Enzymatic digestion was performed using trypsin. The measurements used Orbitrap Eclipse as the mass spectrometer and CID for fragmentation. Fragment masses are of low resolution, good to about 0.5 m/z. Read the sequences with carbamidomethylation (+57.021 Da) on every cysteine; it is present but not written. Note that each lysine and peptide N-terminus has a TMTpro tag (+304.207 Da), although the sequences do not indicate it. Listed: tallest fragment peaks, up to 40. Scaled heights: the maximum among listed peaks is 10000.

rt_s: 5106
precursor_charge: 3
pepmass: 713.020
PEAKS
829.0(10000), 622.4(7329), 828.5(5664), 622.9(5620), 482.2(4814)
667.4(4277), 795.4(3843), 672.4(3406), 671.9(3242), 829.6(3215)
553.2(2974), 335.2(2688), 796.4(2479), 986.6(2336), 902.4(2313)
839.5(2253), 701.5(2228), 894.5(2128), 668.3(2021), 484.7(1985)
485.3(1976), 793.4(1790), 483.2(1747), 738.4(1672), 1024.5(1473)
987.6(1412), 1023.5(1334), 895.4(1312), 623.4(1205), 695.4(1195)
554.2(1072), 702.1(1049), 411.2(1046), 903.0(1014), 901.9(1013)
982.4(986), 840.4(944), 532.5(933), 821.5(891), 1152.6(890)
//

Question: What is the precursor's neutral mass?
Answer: Applying (m/z − 1.00728) × 3 yields 2136.038 Da.

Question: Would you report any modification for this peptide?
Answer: Modifications to report: none.

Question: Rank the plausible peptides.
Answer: FTGQTFQEVQNAFCR - confident, 99%

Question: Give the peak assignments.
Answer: 622.4 b8++, 828.5 b12++, 482.2 y3, 667.4 y5, 795.4 y6, 671.9 b9++, 553.2 y4, 335.2 y2, 796.4 y6 isotope, 986.6 b6, 902.4 b13++, 839.5 b5, 894.5 y7, 668.3 y5 isotope, 483.2 y3 isotope, 738.4 b4, 987.6 b6 isotope, 1023.5 y8, 895.4 y7 isotope, 554.2 y4 isotope, 982.4 b14++, 840.4 b5 isotope, 821.5 b5-H2O